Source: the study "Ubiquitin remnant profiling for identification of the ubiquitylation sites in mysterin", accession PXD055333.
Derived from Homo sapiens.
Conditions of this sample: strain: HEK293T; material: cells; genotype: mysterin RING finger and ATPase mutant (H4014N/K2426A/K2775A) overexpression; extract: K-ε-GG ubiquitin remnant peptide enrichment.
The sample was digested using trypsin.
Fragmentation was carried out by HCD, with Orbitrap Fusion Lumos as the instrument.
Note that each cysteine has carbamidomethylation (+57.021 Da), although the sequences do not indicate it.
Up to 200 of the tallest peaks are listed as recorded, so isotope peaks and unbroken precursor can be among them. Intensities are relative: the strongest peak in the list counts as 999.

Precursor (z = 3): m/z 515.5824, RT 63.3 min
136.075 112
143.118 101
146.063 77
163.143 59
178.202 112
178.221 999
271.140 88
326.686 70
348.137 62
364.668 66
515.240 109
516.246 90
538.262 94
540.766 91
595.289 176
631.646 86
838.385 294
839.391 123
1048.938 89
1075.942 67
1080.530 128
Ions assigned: 538.262 y4, 595.289 y5, 838.385 y7, 1080.530 y8, 540.766 y8++, 348.137 b3-H2O, 136.075 immonium Y, 839.391 y7 13C
Peptide: MSFVK(+114.04)GWGAEYR [fairly high]
Mods: a diglycine remnant of ubiquitin on K5 | Calculated mass: 1543.7242 Da | Error: +0.8 ppm | Backbone bonds with an ion: 4 of 11 | Precursor neutral mass: 1543.725 Da | Residues whose order the peaks leave open: M1-V4, G6-W7, A9-R12